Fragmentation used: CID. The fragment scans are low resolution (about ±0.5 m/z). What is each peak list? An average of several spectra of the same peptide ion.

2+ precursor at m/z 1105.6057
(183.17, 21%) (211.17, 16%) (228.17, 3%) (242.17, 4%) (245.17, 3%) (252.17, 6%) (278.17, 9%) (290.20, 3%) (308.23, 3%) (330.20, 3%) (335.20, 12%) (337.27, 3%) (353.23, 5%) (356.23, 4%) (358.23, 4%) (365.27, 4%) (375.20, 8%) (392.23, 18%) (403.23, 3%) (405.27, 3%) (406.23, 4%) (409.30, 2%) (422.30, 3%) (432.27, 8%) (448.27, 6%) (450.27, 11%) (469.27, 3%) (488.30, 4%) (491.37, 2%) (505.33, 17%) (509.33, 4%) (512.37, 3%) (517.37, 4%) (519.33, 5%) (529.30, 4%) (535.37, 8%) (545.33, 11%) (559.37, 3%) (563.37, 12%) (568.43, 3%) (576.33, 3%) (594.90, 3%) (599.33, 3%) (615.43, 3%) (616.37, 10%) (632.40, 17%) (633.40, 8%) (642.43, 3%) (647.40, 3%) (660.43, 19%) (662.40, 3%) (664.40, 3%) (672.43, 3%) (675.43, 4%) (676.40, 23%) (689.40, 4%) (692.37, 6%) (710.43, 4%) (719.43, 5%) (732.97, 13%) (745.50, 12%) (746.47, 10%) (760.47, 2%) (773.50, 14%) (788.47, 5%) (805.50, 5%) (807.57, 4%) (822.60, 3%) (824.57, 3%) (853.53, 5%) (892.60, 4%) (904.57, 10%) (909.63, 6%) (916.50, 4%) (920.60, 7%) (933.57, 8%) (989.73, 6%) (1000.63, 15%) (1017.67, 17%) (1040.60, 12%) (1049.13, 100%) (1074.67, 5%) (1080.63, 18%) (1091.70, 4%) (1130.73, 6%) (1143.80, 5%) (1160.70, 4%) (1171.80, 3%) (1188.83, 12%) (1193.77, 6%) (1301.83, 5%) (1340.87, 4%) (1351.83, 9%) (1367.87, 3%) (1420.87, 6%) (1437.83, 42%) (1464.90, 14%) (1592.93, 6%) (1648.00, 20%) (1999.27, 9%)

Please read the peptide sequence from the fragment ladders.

Precursor at m/z 1105.6057 and 2+, hence neutral mass 2209.197 Da.

The y ions, taken from the C-terminus, build up from water plus a proton (19.018):
y2 278.17: +259.15 = a gap that could be C + R, or K/Q + M
y3 392.23: +114.06 = N
y4 505.33: +113.10 = L/I
y5 633.40: +128.07 = K/Q
y6 746.47: +113.07 = L/I
y7 909.63: +163.16 = Y
y9 1080.63: +171.00 = a gap that could be G + N
y10 1193.77: +113.14 = L/I
y11 1340.87: +147.10 = F
y12 1437.83: +96.96 = P
y14 1648.00: +210.17 = a gap that could be L/I + P
MH+ - last y ion: 562.20 = a stretch of undetermined residues

Beginning at a proton (1.007), read the b ions from the N-terminus:
b2 211.17: +210.16 = a gap that could be L/I + P
b3 308.23: +97.06 = P
b4 365.27: +57.04 = G
b6 563.37: +198.10 = a gap that could be P + T, or V + V
b7 660.43: +97.06 = P
b8 773.50: +113.07 = L/I
b10 1017.67: +244.17 = a gap that could be D + E, or F + P, or L/I + M, or M(+15.99) + P
b11 1130.73: +113.06 = L/I
b13 1301.83: +171.10 = a gap that could be G + N
b14 1464.90: +163.07 = Y

Partial sequence: [210.16 Da]PG[198.10 Da]PLPFL[171.10 Da]YL(K/Q)LN[259.15 Da]. Each L may be isoleucine.

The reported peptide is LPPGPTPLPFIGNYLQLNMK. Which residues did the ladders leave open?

LP weighs 210.137, for the gap of 210.16.
PT weighs 198.100, for the gap of 198.10.
GN weighs 171.064, for the gap of 171.10.
MK weighs 259.135, for the gap of 259.15.
Its calculated mass is 2209.197 Da, and the precursor gives 2209.197.

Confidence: 0.99
Marked peaks:
183.17  a2+
211.17  b2+
278.17  y2+
290.20  b3-H2O+
308.23  b3+
337.27  a4+
365.27  b4+
375.20  y3-NH3+
392.23  y3+
488.30  y4-NH3+
505.33  y4+
535.37  a6+
545.33  b6-H2O+
563.37  b6+
615.43  y5-H2O+
616.37  y5-NH3+
632.40  a7+
633.40  y5+
642.43  b7-H2O+
660.43  b7+
719.43  y12++
745.50  a8+
746.47  y6+
773.50  b8+
824.57  y14++
892.60  y7-NH3+
909.63  y7+
989.73  a10+
1000.63  y18++ or b10-NH3+
1017.67  b10+
1049.13  y19++
1080.63  y9+
1130.73  b11+
1193.77  y10+
1301.83  b13+
1340.87  y11+
1420.87  y12-NH3+
1437.83  y12+
1464.90  b14+
1648.00  y14+